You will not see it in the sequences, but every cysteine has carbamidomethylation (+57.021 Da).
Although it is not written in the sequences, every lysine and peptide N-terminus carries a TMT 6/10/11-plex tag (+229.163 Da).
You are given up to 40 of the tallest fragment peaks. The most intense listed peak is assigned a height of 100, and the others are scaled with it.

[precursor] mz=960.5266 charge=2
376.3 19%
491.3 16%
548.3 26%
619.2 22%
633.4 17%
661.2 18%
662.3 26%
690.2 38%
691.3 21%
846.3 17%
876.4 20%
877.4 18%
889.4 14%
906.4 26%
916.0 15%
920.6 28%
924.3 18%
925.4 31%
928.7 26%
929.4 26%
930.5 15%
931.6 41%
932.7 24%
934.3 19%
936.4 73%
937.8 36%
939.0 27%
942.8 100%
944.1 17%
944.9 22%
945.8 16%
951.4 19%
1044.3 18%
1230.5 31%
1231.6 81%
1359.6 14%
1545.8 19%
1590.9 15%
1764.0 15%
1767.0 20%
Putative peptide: TACGAPSGICLQVK
Conf.: 0.90
Lower-ranked matches: none in contention
Chemical formula: C76[13C]8H144N20[15N]2O24S2; Explained intensity: 28%; Backbone bonds with an ion: 5 of 13; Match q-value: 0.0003; Neutral mass: 1919.039 Da; Order taken from the database: T1-G4, P6-G8, C10-V13
Annotated peaks: 376.3 is y1 +K, 876.4 is y5, 1230.5 is y9, 619.2 is b4, 690.2 is b5 +A, 931.6 is b8 +PSG, 1044.3 is b9 +I, 662.3 is a5, 846.3 is a7, 951.4 is parent-H2O(2+), 691.3 is b5 iso1, 932.7 is b8 iso1

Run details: Organism: Homo sapiens. The digest was prepared with trypsin. Instrument: Orbitrap Fusion, CID. Fragments were measured at unit resolution, so match them within 0.5 m/z.